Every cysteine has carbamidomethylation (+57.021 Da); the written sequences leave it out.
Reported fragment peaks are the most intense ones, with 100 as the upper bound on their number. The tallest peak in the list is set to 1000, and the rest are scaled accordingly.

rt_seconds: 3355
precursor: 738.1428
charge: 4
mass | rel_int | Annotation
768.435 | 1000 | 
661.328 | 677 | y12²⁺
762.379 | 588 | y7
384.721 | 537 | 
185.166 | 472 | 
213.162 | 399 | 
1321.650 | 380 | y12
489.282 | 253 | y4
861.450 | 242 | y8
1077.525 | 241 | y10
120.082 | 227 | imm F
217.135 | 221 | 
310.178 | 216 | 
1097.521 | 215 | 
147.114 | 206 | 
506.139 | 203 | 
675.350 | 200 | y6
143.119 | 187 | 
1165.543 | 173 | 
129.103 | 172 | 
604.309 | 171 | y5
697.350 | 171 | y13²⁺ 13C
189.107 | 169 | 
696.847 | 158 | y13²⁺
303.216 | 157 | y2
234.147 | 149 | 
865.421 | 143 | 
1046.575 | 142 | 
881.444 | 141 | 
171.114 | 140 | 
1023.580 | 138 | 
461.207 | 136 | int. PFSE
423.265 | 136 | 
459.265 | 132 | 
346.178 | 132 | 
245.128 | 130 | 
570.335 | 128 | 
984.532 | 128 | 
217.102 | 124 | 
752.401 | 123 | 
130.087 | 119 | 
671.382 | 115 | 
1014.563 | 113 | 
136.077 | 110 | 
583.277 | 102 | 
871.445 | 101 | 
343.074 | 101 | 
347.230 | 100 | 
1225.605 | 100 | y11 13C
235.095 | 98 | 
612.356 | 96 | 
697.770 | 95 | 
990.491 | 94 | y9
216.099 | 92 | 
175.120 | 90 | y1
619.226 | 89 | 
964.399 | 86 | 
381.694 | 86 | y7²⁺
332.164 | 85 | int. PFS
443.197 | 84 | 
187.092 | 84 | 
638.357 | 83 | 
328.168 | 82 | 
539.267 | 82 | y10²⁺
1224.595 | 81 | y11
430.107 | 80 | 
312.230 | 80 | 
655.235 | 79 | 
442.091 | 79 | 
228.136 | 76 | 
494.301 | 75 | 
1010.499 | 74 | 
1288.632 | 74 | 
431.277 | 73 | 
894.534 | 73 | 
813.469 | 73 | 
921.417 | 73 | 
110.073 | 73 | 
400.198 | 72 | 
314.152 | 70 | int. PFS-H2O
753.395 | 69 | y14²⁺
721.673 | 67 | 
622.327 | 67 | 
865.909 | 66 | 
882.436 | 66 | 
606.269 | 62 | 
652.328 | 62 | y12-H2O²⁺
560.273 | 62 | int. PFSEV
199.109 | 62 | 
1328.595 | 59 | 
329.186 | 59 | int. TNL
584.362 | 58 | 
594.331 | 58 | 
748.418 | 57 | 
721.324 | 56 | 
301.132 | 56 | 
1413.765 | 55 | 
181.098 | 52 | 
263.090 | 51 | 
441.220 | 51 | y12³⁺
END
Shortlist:
1. [+42.0106]-DIALKTREIFTNLAPFSEVSADGEKR	0.98
Mods: acetylation on the N-terminus
Formula: C130H209N35O43
Theoretical neutral mass: 2948.5244 Da
Mass error: +6.0 ppm
Share of listed intensity explained: 32%
Neutral mass: 2948.542 Da
Order not shown by the fragments: D1-N12, G23-E24

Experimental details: The sample under study is from Homo sapiens. Fragmentation | HCD.